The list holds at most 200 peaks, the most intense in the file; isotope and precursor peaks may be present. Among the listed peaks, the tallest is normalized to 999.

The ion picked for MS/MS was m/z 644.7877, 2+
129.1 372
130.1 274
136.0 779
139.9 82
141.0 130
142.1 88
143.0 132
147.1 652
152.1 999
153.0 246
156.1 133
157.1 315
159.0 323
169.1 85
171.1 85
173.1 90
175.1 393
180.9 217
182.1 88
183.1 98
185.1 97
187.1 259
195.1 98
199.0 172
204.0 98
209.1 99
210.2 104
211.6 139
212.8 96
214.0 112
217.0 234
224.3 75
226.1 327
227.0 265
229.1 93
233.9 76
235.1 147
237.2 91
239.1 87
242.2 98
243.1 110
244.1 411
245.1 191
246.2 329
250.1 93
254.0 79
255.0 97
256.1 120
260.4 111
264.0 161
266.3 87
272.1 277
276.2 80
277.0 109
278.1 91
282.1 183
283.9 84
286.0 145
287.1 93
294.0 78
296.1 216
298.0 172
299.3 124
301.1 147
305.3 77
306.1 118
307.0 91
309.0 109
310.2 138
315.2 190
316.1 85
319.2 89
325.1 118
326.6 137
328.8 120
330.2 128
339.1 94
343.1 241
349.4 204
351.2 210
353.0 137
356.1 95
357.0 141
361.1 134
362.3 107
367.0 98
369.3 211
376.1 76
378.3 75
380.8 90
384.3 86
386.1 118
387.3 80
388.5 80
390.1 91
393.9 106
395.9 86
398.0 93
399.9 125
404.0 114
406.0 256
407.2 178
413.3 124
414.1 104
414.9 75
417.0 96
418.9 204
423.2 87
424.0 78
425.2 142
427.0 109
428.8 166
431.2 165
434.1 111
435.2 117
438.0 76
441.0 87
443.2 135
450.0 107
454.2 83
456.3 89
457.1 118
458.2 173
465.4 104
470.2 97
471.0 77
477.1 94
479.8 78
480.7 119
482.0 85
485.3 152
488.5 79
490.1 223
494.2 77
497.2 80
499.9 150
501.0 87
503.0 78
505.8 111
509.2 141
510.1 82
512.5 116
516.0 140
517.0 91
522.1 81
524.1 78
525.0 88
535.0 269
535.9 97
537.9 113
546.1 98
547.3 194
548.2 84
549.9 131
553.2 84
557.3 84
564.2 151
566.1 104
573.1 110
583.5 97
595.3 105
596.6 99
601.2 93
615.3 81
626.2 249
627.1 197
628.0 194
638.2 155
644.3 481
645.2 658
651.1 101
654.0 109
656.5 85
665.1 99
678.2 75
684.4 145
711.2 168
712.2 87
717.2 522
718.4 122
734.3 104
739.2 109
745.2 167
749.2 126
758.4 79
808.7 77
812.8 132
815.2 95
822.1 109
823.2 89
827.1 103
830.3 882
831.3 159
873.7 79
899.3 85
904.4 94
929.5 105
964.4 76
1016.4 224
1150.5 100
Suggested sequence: SSSVLS[Phospho]LEGSDK (confidence 0.98)
Calculated monoisotopic mass: 1287.5595 Da
Explained intensity: 17%
Cleavages seen: 5 of 11
From protein: Pleckstrin homology domain-containing family G member 3 (Plekhg3, Q4VAC9)
Position in protein: 757-768
Taxon: Mus musculus
Explained peaks:
129.1,y1-H2O
147.1,y1 or a2
157.1,b2-H2O
175.1,b2
233.9,a3
244.1,b3-H2O or y2-H2O
343.1,b4-H2O
361.1,b4
406.0,y4
535.0,y5
535.9,y5 iso1
717.2,y7-H3PO4
718.4,y7-H3PO4 iso1
815.2,y7
830.3,y8-H3PO4
831.3,y8-H3PO4 iso1
1016.4,y10-H3PO4

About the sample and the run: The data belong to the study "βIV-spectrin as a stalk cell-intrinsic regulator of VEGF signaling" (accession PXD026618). Sample from Mus musculus. Experimental condition: material: endothelial cells; extract: phosphopeptide enrichment, TiO2. Analysis was carried out on Orbitrap Fusion Lumos. Fragments were measured at unit resolution, so match them within 0.5 m/z.